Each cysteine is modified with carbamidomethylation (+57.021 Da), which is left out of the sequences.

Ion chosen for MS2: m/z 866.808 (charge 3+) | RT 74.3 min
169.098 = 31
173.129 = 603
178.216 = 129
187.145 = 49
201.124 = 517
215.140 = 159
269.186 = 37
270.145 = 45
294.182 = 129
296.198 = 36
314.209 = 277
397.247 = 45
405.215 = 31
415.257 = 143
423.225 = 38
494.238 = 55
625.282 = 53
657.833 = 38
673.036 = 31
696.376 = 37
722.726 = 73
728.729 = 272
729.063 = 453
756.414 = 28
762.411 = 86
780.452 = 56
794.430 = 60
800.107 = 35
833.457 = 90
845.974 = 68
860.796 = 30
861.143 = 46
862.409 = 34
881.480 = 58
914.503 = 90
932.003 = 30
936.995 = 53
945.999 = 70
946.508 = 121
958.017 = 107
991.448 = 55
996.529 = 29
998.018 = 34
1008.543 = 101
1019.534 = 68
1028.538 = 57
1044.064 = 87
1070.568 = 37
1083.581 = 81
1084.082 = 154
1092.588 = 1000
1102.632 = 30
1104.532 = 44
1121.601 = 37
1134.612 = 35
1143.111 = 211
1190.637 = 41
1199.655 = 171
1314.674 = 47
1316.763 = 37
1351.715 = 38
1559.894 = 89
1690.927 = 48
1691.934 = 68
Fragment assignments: y2 +FK = 294.182; y3 +E = 423.225; y7 = 833.457; y9 +RI = 1102.632; y11 +TI = 1316.763; y14 +GSV = 1559.894; y14++ = 780.452; y15 +M = 1690.927; y15++ = 845.974; y16++ +H = 914.503; y17++ +S = 958.017; y18++ +T = 1008.543; y19++ +A = 1044.064; y20++ +P = 1092.588; y21++ +T = 1143.111; y21+++ = 762.411; y22++ +L = 1199.655; y22+++ = 800.107; b2 +TV = 201.124; b3 +L = 314.209; b4 +T = 415.257; y3-H2O = 405.215; y20-H2O++ = 1083.581; y20-NH3++ = 1084.082; b3-H2O = 296.198; b4-H2O = 397.247; a2 = 173.129; precursor-NH3+++ = 861.143; int. PA = 169.098; int. LT-CO = 187.145; int. LT = 215.140; int. TPA = 270.145; int. PATSH = 494.238; int. PATSHM = 625.282; y15 iso1 = 1691.934
Hits: {"TVLTPATSHMGSVTIRIPANKEFK": "99%"}
PTMs: none | Elemental formula: C115H192N32O34S | Theoretical neutral mass: 2597.3999 Da | Explained intensity: 70% | Backbone bonds with an ion: 14 of 23 | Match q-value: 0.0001 | Neutral mass: 2597.402 Da | Order not shown by the fragments: T1-V2, G11-V13, T14-I15, R16-I17, P18-K21, F23-K24

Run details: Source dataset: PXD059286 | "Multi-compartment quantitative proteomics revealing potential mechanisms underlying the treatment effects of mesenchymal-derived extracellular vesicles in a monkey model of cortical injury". Derived from Macaca mulatta. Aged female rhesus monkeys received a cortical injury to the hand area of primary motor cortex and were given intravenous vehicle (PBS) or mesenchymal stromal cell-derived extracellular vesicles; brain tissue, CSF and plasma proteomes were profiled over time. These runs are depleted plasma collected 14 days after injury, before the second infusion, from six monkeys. The sample: material: depleted plasma; health: cortical injury of primary motor cortex; time: 14 days after injury (before second infusion). Enzyme used for proteolysis: trypsin. Peptides were fragmented with HCD and the spectra were recorded on Orbitrap Fusion Lumos.